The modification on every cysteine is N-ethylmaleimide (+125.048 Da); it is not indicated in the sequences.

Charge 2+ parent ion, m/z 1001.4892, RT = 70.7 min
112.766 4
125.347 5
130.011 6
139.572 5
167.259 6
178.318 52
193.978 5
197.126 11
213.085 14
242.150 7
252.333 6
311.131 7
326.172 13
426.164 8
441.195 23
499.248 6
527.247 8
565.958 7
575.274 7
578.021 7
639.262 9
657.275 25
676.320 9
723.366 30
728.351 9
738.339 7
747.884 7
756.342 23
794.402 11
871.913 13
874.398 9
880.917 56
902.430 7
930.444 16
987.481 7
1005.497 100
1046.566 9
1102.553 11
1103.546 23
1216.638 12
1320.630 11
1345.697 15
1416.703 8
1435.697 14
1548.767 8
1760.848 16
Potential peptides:
- AAVPDLDTDVPNAPVHEEL [0.99]
PTMs: none
Molecular formula: C87H136N22O32
Calculated monoisotopic mass: 2000.9691 Da
Share of listed intensity explained: 57%
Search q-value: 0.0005
Measured neutral mass: 2000.964 Da
Fragment annotation: 527.247 is y4, 723.366 is y6 +PV, 794.402 is y7 +A, 1005.497 is y9 +PN, 1320.630 is y12 +TDV, 1435.697 is y13 +D, 1548.767 is y14 +L, 1760.848 is y16 +PD, 880.917 is y16++, 930.444 is y17++ +V, 242.150 is b3 +AAV, 987.481 is y9-H2O, 871.913 is y16-H2O++, 197.126 is int. VP, 213.085 is int. PD, 326.172 is int. PDL, 441.195 is int. PDLD, 657.275 is int. PDLDTD

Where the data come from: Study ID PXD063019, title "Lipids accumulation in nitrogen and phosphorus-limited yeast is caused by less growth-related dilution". The study's record names Yarrowia lipolytica and Rhodotorula toruloides. Conditions of this sample: strain: IFO0880; material: cells; method: label-free data-dependent acquisition, Orbitrap Fusion Lumos. Enzymatic digestion was performed using trypsin. The experiment used HCD for fragmentation.